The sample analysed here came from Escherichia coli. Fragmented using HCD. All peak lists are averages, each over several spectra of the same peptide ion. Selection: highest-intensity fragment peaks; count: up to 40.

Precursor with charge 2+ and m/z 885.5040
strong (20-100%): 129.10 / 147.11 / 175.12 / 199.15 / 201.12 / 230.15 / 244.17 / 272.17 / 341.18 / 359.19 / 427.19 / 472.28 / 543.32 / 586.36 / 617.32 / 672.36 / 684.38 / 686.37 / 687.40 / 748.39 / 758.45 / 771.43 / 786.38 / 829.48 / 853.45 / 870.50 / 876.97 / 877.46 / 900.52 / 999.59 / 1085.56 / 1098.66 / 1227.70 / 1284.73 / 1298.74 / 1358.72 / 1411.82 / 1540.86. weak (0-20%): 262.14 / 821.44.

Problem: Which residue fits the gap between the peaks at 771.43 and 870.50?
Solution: That is a gap of 99.07, so it matches valine (V) (residue mass 99.07).

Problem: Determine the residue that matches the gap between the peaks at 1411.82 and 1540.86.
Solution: The gap is 129.04, which matches glutamate (E), residue mass 129.04.

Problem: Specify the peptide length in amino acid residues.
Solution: 17 residues long.

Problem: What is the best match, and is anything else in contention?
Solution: TKELAEVVAAATPVKDK
ID confidence: 99%

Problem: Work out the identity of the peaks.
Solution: y(1)-H2O 129.10, y(1) 147.11, int(VV) 199.15, b(2) 230.15, y(2) 262.14, b(3)-H2O 341.18, b(3) 359.19, b(4) 472.28, b(5) 543.32, y(5) 586.36, b(6) 672.36, y(7) 758.45, b(7) 771.43, y(8) 829.48, b(8) 870.50, y(9) 900.52, y(10) 999.59, y(11) 1098.66, y(12) 1227.70, y(13) 1298.74, y(14) 1411.82, y(15) 1540.86

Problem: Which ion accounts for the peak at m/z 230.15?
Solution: m/z 230.15 is labelled b(2), which refers to the first 2 residues (TK), charge 1+.

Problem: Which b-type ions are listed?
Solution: b2, b3, b4, b5, b6, b7 and b8.

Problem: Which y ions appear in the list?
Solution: y1, y2, y5, y7, y8, y9, y10, y11, y12, y13, y14 and y15.